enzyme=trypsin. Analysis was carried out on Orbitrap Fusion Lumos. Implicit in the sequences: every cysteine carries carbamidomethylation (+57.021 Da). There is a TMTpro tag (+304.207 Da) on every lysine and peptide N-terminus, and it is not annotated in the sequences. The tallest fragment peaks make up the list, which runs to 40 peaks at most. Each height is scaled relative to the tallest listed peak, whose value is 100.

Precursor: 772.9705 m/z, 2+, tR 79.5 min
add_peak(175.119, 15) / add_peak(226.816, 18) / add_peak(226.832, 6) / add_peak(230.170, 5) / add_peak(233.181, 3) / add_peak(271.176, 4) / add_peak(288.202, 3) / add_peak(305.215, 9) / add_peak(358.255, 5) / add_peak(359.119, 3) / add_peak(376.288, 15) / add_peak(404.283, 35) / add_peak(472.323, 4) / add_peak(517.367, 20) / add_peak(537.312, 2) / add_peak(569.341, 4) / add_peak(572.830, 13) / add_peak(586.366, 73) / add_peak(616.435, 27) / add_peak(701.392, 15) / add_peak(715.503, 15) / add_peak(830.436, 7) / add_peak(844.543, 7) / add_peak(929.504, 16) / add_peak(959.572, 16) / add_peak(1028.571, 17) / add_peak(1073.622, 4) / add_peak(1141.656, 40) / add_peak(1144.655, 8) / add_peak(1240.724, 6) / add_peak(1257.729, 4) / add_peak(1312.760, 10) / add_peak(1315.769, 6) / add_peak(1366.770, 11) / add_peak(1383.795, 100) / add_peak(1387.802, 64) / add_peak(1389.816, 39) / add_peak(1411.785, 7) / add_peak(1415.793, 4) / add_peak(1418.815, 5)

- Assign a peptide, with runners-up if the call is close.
  * VLVVEDNALLR | near certain, 99%

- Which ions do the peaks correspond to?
  y1 (175.119); y2 (288.202); y4 (472.323); y5 (586.366); y6 (701.392); y7 (830.436); y8 (929.504); y9 (1028.571); y10 (1141.656); b1 (404.283); b2 (517.367); b3 (616.435); b4 (715.503); b5 (844.543); b6 (959.572); b7 (1073.622); b8 (1144.655); b9 (1257.729); y2-NH3 (271.176); y5-NH3 (569.341); a1 (376.288); int(EDN) (359.119); tag ion (305.215)

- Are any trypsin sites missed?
  Zero.

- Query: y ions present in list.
  y1, y2, y4, y5, y6, y7, y8, y9 and y10.

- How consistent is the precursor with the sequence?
  Calculated m/z: 772.9702; error: +0.4 ppm.